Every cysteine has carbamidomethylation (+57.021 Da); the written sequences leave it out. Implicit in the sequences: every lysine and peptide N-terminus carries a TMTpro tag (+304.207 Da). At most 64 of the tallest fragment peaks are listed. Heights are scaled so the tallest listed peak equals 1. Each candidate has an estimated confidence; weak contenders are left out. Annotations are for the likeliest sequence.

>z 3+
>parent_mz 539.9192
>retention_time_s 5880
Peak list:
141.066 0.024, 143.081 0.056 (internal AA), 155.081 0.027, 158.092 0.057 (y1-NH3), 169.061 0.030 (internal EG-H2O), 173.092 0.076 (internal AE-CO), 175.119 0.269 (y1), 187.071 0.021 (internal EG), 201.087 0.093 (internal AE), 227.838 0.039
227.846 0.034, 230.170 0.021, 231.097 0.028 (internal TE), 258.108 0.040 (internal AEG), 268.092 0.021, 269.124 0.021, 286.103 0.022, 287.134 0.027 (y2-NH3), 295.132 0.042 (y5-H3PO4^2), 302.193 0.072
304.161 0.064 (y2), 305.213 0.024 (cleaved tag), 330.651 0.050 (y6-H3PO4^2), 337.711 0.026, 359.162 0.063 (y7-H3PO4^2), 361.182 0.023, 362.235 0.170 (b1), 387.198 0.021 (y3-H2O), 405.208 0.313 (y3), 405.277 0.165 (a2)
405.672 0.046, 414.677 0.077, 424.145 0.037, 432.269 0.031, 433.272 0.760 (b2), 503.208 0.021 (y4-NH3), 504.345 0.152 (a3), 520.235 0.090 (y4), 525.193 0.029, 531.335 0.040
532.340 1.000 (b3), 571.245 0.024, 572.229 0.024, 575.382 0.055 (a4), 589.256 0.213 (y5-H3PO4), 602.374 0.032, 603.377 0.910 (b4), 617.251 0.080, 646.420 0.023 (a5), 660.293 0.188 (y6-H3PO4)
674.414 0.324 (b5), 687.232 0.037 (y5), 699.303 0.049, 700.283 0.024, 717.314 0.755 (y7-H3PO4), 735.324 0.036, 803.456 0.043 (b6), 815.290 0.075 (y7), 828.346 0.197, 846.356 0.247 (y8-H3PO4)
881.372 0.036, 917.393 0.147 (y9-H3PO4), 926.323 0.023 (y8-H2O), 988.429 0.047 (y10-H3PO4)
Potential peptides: {"GAVAAEGAS[Phospho]DTER": "99%"}
Mods: phosphorylation on S9; Chemical formula: C56[13C]7H106N17[15N]2O28P; Monoisotopic mass: 1616.7368 Da; Cleavages seen: 11 of 12; Protein: PHD and RING finger domain-containing protein 1 (PHRF1, Q9P1Y6); Protein's organism: Homo sapiens; Precursor neutral mass: 1616.736 Da

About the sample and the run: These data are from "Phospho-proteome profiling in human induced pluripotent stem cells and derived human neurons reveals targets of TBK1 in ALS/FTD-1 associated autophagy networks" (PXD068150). Sample origin: Homo sapiens. Recorded for this sample: method: TMTpro 18-plex, Orbitrap HCD MS2. Enzymatic digestion was performed using trypsin. Note that fragmentation was by HCD.